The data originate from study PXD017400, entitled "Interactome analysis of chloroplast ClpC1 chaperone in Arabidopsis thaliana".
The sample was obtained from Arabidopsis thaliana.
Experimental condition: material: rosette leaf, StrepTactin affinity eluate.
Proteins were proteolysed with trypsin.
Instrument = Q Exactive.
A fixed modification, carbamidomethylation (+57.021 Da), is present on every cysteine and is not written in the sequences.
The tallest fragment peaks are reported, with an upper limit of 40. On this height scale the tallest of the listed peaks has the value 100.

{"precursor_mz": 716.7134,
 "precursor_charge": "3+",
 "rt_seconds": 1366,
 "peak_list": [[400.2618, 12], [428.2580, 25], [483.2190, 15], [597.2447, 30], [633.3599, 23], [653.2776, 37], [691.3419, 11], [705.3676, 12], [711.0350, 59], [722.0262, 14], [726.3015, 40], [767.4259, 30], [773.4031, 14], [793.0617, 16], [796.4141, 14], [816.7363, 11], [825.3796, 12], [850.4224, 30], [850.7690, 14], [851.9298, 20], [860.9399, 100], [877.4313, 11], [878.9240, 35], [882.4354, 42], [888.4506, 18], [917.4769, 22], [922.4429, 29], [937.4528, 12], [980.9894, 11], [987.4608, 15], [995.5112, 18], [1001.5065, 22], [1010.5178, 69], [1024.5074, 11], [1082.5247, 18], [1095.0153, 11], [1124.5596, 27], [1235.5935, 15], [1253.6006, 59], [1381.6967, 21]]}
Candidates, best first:
#1 KGEIPELKEELNSQYKDK | 0.99
Monoisotopic mass: 2147.1110 Da | Precursor mass error: +3.4 ppm | Share of listed intensity explained: 54% | Bond coverage: 9 of 17 | Neutral mass: 2147.118 Da | Stretches of unproven order: G2-E3, P5-L7, N12-D17
Identified fragments: 882.4354 y7+, 995.5112 y8+, 1124.5596 y9+, 1253.6006 y10+, 1381.6967 y11+, 691.3419 y11++, 860.9399 y14++, 917.4769 y15++, 1010.5178 y17++, 428.2580 b4+, 767.4259 b7+, 1001.5065 b17++, 1235.5935 y10-H2O+, 851.9298 y14-H2O++, 711.0350 precursor-NH3+++